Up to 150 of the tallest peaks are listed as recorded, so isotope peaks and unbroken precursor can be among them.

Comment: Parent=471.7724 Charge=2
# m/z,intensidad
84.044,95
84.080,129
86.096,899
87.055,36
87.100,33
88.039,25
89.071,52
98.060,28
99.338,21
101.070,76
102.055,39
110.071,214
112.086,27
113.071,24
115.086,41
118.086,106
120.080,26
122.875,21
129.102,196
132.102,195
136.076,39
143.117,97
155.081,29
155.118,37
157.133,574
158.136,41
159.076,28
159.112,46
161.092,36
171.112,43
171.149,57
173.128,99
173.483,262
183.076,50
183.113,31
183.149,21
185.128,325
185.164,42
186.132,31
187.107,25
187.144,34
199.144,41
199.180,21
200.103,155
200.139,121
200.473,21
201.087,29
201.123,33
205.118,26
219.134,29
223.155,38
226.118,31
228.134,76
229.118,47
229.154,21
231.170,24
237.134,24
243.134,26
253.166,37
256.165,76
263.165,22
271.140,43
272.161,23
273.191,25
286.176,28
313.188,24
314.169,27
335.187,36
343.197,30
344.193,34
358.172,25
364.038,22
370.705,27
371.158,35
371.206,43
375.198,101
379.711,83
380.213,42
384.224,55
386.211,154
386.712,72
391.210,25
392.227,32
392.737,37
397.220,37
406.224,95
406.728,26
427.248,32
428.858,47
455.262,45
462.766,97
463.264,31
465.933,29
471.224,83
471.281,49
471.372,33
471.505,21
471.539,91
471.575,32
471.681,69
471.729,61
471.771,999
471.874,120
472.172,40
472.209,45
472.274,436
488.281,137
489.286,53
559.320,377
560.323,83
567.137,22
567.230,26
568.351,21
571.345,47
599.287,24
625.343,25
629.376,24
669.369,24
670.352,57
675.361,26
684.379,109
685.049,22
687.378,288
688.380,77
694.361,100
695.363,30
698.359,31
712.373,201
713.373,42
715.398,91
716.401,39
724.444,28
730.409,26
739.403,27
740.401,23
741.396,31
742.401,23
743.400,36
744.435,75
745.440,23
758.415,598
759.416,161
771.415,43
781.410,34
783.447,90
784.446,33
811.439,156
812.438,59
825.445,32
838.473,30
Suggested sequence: ALAQAIREA
Match confidence: confident
Chemical formula: C40H71N13O13
Theoretical neutral mass: 941.5294 Da
Precursor mass error: +0.9 ppm
Share of listed intensity explained: 49%
Bond coverage: 7 of 8
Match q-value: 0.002
Source protein: Band 4.1-like protein 2 (EPB41L2, O43491)
Species: Homo sapiens
Precursor neutral mass: 941.530 Da
Annotated peaks: 471.771: prec++, 86.096: Imm-L/I, 758.415: y7, 157.133: a2, 559.320: y5, 185.128: b2, 687.378: y6, 759.416: y7 iso1, 200.103: internal AQ, 488.281: y4, 375.198: y3, 462.766: prec-H2O++, 84.044: Imm-E-H2O, 379.711: y7++, 560.323: y5 iso1, 688.380: y6 iso1, 256.165: b3, 101.070: Imm-Q, 670.352: y6-NH3, 384.224: b4, 489.286: y4 iso1, 455.262: b5, 271.140: internal AQA, 380.213: y7++ iso1, 158.136: a2 iso1, 102.055: Imm-E, 335.187: y6-H2O++, 344.193: y6++, 87.100: Imm-L/I iso1, 427.248: b8++, 186.132: b2 iso1, 463.264: prec-H2O++ iso1, 201.087: y2-H2O, 724.444: b7, 370.705: y7-H2O++, 112.086: Imm-R-NH3, 358.172: y3-NH3, 669.369: y6-H2O, 313.188: internal LAQ, 568.351: b6

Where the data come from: The sample was taken from Homo sapiens. Sample conditions: run type: fraction series; strain: SK-N-MC expressing HLA-A*02:01; material: cells; health: Ewing sarcoma; treatment: interferon gamma; dose: 100 IU/mL; time: 24 h; extract: HLA class I peptides (bb7.2 immunoprecipitation); fraction: 4. Prep note: protease digestion skipped. Fragment spectra were generated by HCD and measured on Orbitrap Fusion.